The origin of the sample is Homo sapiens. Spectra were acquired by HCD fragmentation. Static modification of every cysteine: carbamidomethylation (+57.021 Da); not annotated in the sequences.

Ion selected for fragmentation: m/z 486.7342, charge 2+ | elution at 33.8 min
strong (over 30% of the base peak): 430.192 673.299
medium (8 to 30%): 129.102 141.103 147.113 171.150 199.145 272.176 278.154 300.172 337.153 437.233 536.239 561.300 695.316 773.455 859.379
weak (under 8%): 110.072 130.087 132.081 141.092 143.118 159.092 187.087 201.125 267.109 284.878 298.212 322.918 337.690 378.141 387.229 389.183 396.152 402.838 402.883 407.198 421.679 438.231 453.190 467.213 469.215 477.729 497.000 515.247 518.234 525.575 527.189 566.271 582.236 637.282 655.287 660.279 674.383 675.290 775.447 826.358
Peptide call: LWHEEMK (99%)
Modifications: none
Elemental formula: C44H65N11O12S
Explained intensity: 73%
From protein: Ribonucleoside-diphosphate reductase large subunit (RRM1, P23921)
Position in protein: 650-656
Neutral mass: 971.454 Da
Peak assignments:
673.299	y5+
430.192	y6++
272.176	a2+
337.153	y5++
300.172	b2+
278.154	y2+
695.316	b5+
536.239	y4+
859.379	y6+
147.113	y1+
129.102	y1-H2O+
437.233	b3+
421.679	y6-NH3++
396.152	internal HEE
527.189	internal HEEM
159.092	W immonium
826.358	b6+
130.087	y1-NH3+
110.072	H immonium
477.729	precursor-H2O++
267.109	internal HE
655.287	y5-H2O+
407.198	y3+
566.271	b4+
518.234	y4-H2O+
378.141	internal HEE-H2O
582.236	internal WHEE
389.183	y3-H2O+
453.190	internal WHE